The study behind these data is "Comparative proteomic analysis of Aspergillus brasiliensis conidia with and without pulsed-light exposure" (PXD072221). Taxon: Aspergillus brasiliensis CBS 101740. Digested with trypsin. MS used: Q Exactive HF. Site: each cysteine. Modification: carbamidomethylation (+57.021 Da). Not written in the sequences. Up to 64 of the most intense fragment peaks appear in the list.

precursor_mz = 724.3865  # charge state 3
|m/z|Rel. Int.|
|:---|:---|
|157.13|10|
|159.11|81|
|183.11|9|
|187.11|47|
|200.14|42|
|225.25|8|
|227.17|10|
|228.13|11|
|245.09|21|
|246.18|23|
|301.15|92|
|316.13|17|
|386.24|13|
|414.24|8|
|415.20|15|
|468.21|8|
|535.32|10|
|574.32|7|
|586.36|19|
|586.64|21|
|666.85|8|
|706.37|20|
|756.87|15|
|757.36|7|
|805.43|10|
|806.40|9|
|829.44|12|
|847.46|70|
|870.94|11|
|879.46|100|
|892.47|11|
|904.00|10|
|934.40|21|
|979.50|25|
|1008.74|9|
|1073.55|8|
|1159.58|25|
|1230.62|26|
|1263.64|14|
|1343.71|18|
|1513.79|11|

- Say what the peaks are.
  {"y2+ +VK": 246.18, "y5+ +PKD": 586.36, "y7+ +EN": 829.44, "y10+ +SKD": 1159.58, "y11+ +A": 1230.62, "y12+ +L": 1343.71, "y14+ +AV": 1513.79, "y16++ +PM(ox)": 879.46, "b2+ +SV": 187.11, "b3+ +N": 301.15, "b4+ +I": 414.24, "y16-CH4SO++": 847.46, "y16-NH3++": 870.94, "a2+": 159.11, "internal-NI-CO": 200.14, "internal-NI": 228.13, "internal-PM(ox)": 245.09, "internal-PM(ox)A": 316.13, "internal-PM(ox)AV": 415.20}

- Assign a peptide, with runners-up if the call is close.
  SVNIPM(ox)AVLASKDENPKDVK
Certainty: almost certain

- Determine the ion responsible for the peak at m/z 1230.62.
  The ion observed at m/z 1230.62 is y11+. It represents the last 11 residues (ASKDENPKDVK), charge 1+.

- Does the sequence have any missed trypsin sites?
  2 missed: after K12 and K17.

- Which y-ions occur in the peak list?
  y2, y5, y7, y10, y11, y12, y14 and y16.

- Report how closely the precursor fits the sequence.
  We calculate m/z 724.3841, so the error is +3.4 ppm.